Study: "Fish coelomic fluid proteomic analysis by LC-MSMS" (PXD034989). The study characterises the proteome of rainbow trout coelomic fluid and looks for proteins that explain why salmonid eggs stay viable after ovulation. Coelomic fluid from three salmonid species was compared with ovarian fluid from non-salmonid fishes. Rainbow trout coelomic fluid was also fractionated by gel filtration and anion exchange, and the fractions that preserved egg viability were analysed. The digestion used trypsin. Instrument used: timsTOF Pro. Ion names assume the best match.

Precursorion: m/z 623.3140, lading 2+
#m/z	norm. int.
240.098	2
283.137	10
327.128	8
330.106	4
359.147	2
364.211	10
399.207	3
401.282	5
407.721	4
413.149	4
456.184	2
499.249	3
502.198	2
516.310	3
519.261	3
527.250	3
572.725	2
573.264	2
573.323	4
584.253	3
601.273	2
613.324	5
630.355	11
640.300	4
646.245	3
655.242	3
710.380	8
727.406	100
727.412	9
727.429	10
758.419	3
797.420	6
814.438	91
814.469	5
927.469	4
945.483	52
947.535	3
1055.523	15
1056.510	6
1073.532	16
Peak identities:
401.282  y3 +ILR
516.310  y4 +D
630.355  y5 +N
727.412  y6 +P
364.211  y6++
814.438  y7 +S
407.721  y7++
945.483  y8 +M
1073.532  y9 +Q
613.324  y5-NH3
710.380  y6-NH3
797.420  y7-NH3
399.207  y7-NH3++
927.469  y8-H2O
1055.523  y9-H2O
1056.510  y9-NH3
283.137  b3-H2O
502.198  b5-NH3
327.128  int(PND)
Candidate: ATQMSPNDILR, 99%
PTMs: none
Molecular formula: C51H88N16O18S
Precursor error: -3.9 ppm
Explained intensity: 61%
Cleavages seen: 7 of 10
Precursor neutral mass: 1244.613 Da
Order not shown by the fragments: A1-T2, I9-R11